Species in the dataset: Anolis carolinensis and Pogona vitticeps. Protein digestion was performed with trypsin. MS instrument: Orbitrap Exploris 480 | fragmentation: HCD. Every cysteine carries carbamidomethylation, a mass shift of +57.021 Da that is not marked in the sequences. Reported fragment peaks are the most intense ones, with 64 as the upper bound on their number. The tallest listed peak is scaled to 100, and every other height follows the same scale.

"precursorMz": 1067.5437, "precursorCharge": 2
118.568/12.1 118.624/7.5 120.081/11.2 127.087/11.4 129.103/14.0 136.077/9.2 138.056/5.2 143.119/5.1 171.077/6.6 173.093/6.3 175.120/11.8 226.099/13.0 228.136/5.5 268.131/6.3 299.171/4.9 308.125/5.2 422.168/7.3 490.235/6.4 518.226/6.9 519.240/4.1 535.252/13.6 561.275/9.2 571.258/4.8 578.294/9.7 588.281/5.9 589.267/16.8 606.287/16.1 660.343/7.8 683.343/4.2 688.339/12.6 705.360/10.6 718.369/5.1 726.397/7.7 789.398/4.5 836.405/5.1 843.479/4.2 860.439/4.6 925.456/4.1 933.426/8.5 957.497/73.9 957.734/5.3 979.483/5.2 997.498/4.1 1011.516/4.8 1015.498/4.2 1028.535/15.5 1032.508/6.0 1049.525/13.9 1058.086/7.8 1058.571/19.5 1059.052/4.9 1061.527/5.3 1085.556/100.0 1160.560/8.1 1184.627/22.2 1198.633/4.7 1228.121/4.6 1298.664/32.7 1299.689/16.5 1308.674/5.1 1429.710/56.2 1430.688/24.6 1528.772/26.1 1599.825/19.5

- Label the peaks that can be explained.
  - imm Y, 136.077
- y1, 175.120
- int(NL), 228.136
- int(NLA), 299.171
- b3, 308.125
- b4, 422.168
- b5-17, 518.226
- b5, 535.252
- a6, 578.294
- b6-18, 588.281
- b6-17, 589.267
- b6, 606.287
- b7-17, 688.339
- b7, 705.360
- y7, 718.369
- y8, 789.398
- b8, 836.405
- y9, 860.439
- b9-17, 933.426
- y10, 957.497
- y11-17, 1011.516
- y21-17^2, 1015.498
- y11, 1028.535
- b10, 1049.525
- y12, 1085.556
- b12-17, 1160.560
- y13, 1184.627
- y14, 1298.664
- y15, 1429.710
- y16, 1528.772
- y17, 1599.825

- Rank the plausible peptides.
  SGYNLAVMNVGAPAAGMNAAVR (90%)